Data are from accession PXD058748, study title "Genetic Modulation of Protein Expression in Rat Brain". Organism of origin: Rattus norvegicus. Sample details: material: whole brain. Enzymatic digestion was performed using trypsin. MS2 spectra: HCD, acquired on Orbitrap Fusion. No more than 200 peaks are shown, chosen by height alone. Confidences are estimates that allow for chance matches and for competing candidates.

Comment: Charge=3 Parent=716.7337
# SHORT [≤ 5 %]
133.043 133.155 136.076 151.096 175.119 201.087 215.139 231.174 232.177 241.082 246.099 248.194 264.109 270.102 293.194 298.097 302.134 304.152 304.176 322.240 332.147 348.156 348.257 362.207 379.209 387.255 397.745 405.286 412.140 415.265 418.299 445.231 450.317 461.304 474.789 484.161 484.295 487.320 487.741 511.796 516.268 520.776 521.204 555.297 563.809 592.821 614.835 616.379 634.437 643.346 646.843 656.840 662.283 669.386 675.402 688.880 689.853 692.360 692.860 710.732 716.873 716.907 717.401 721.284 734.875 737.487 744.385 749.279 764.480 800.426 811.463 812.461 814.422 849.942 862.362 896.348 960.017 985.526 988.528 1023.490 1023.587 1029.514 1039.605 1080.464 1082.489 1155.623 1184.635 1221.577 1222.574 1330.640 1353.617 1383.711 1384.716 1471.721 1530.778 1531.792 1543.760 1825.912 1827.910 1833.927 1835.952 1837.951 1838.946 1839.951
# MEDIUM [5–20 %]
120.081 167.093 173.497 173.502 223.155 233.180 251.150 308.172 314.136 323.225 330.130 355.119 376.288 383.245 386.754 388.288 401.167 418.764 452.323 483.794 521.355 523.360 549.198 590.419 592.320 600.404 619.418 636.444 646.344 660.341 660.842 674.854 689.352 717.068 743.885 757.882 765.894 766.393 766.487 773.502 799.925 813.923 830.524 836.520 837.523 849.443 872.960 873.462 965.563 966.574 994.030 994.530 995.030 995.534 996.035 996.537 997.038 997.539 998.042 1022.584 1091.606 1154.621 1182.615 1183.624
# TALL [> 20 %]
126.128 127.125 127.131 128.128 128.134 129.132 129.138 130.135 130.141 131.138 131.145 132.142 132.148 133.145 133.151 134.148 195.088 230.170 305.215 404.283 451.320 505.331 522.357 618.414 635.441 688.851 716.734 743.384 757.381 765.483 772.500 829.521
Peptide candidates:
1) (tmtpro)-VTIFAEGC(cam)HGHLAK(tmtpro) (99%)
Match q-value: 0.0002
Source protein: Electron transfer flavoprotein-ubiquinone oxidoreductase, mitochondrial (Etfdh, Q6UPE1)
Protein positions: 240-253
Neutral mass: 2147.179 Da
Order not shown by the fragments: none
Interpreted peaks:
120.081 F immonium
126.128 reporter
127.125 reporter
127.131 reporter
128.128 reporter
128.134 reporter
129.132 reporter
129.138 reporter
130.135 reporter
130.141 reporter
131.138 reporter
131.145 reporter
132.142 reporter
132.148 reporter
133.043 C(cam) immonium
133.145 reporter
133.151 reporter
133.155 reporter
134.148 reporter
167.093 HG-CO internal
195.088 HG internal
201.087 AE internal
215.139 TI internal
223.155 HL-CO internal
251.150 HL internal
270.102 C(cam)H-CO internal
298.097 C(cam)H internal
305.215 whole tag
308.172 GHL internal
332.147 HGH internal
348.156 FAE internal
355.119 GC(cam)H internal
362.207 TIF internal
376.288 a1
379.209 GHLA internal
386.754 y4²⁺
387.255 y4²⁺+i
404.283 b1
405.286 b1+i
412.140 GC(cam)HG internal
415.265 y5²⁺
445.231 HGHL internal
451.320 y1
452.323 y1+i
483.794 y6²⁺
484.161 EGC(cam)H internal
484.295 y6²⁺+i
487.320 b2-H2O
505.331 b2
522.357 y2
523.360 y2+i
555.297 y7-NH3²⁺
563.809 y7²⁺
590.419 a3
592.320 y8²⁺
592.821 y8²⁺+i
600.404 b3-H2O
618.414 b3
619.418 b3+i
635.441 y3
636.444 y3+i
656.840 y9²⁺
660.341 b9²⁺
660.842 b9²⁺+i
688.851 b10²⁺
689.352 b10²⁺+i
689.853 b10²⁺+2i
692.360 y10²⁺
692.860 y10²⁺+i
710.732 p-H2O³⁺
716.734 p³⁺
717.068 p³⁺+i
717.401 p³⁺+2i
737.487 a4
757.381 b11²⁺
757.882 b11²⁺+i
765.483 b4
765.894 y11²⁺
766.393 y11²⁺+i
766.487 b4+i
772.500 y4
773.502 y4+i
813.923 b12²⁺
814.422 b12²⁺+i
829.521 y5
830.524 y5+i
836.520 b5
837.523 b5+i
849.443 b13²⁺
849.942 b13²⁺+i
872.960 y13²⁺
873.462 y13²⁺+i
965.563 b6
966.574 b6+i
1022.584 b7
1023.587 b7+i
1154.621 a8
1155.623 a8+i
1182.615 b8
1183.624 b8+i
1184.635 b8+2i
1383.711 y10
1384.716 y10+i
1530.778 y11
1531.792 y11+i